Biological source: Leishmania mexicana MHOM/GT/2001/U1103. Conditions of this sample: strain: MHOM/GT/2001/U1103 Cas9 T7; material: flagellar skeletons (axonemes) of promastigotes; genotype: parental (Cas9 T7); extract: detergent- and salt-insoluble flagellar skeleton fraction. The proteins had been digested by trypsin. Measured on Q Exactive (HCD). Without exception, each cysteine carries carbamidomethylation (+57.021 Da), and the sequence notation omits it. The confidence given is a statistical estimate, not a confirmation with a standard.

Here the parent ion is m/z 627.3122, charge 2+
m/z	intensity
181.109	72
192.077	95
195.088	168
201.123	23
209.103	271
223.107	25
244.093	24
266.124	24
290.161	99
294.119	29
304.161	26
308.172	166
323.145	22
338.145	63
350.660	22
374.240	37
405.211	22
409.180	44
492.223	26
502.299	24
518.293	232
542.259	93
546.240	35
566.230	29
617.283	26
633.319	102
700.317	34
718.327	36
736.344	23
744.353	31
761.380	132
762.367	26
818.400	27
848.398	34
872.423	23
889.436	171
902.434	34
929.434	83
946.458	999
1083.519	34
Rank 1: VAHGQQDLTER, probability 90%
Modified residues: none; Chemical formula: C51H84N18O19; Precursor error: -4.9 ppm; Explained intensity: 81%; Backbone bonds with an ion: 8 of 10; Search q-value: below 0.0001; Residues the ladder does not order: V1-A2, E10-R11
Fragment ions: [(304.161, "y2"), (405.211, "y3"), (518.293, "y4"), (633.319, "y5"), (761.380, "y6"), (889.436, "y7"), (946.458, "y8"), (1083.519, "y9"), (542.259, "y9^2"), (308.172, "b3"), (736.344, "b7"), (744.353, "y6-NH3"), (929.434, "y8-NH3"), (290.161, "b3-H2O"), (718.327, "b7-H2O"), (181.109, "int(AH-CO)"), (195.088, "int(HG)"), (209.103, "int(AH)"), (244.093, "int(QD)"), (266.124, "int(AHG)"), (323.145, "int(HGQ)")]